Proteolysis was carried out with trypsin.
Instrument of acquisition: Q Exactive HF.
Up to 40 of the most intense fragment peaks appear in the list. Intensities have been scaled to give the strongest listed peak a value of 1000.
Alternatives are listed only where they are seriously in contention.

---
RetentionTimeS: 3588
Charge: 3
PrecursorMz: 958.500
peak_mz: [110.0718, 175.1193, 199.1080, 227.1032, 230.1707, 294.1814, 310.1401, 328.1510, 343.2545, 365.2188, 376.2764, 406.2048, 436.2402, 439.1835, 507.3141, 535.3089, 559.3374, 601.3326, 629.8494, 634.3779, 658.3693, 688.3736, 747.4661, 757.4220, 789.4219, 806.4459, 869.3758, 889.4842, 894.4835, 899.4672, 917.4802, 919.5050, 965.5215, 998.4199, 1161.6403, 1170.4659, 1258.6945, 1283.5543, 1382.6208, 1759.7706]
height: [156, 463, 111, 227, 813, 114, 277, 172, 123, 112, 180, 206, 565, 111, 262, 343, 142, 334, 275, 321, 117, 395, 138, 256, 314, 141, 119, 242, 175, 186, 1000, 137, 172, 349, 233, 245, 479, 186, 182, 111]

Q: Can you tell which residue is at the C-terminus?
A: The residue is arginine (R).

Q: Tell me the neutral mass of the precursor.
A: 2872.478 Da. Working: subtract the proton mass 1.00728 from the m/z, then multiply by 3.

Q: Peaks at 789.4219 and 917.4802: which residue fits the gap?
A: It works out to 128.0583, which fits glutamine (Q) (residue mass 128.0586).

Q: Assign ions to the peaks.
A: y1 at 175.1193 | y5 at 601.3326 | y7 at 757.4220 | y8 at 894.4835 | y9 at 965.5215 | y11 at 1161.6403 | y12 at 1258.6945 | y12^2 at 629.8494 | b1 at 343.2545 | b4 at 688.3736 | b5 at 789.4219 | b6 at 917.4802 | b6-H2O at 899.4672 | a6 at 889.4842 | int. PE-CO at 199.1080 | int. PE at 227.1032 | int. PPV at 294.1814 | int. PET-H2O at 310.1401 | int. PET at 328.1510 | int. PPVA at 365.2188 | immonium H at 110.0718 | cleaved tag at 230.1707

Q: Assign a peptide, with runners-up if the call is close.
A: [TMT6plex]-ISEETQPETEELPPVAHGVPITDR, probability 99%

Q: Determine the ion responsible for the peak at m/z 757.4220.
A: The signal at m/z 757.4220 corresponds to y7, namely the last 7 residues (GVPITDR), charge 1+.

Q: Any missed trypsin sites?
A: No.

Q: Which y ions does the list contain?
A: y1, y5, y7, y8, y9, y11 and y12.